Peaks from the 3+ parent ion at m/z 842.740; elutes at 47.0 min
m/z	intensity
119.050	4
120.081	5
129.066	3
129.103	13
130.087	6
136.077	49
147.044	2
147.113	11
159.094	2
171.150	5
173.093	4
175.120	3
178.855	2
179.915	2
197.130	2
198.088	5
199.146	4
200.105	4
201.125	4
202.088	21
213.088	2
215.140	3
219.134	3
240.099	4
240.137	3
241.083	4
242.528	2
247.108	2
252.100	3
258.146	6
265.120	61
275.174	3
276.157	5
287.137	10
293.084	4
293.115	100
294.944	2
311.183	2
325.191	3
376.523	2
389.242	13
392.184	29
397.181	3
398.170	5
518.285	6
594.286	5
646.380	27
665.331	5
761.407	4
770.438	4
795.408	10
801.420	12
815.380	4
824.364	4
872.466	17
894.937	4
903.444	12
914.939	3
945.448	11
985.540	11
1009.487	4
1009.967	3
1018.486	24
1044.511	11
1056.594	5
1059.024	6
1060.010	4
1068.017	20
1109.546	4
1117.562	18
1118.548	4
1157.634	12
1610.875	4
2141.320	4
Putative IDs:
* YEVVTESEKRDENWDKEIEK | secure
Monoisotopic mass: 2525.1922 Da; Backbone bonds with an ion: 11 of 19; Protein match: Synapse-associated protein 1 (SYAP1, Q96A49); Protein positions: 327-346; Organism: Homo sapiens
Assignments:
147.113,y1 +K
276.157,y2 +E
389.242,y3 +I
518.285,y4 +E
646.380,y5 +K
761.407,y6 +D
795.408,y12²⁺
903.444,y14²⁺ +SE
1018.486,y16²⁺ +TE
1068.017,y17²⁺ +V
1117.562,y18²⁺ +V
293.115,b2 +YE
392.184,b3 +V
129.103,y1-H2O
130.087,y1-NH3
258.146,y2-H2O
1044.511,y8-NH3
894.937,y14-NH3²⁺
1009.487,y16-H2O²⁺
1009.967,y16-NH3²⁺
1059.024,y17-H2O²⁺
265.120,a2
171.150,internal VV-CO
199.146,internal VV
201.125,internal VT
136.077,imm(Y)
159.094,imm(W)

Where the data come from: Derived from Homo sapiens. Fragmentation was carried out by HCD.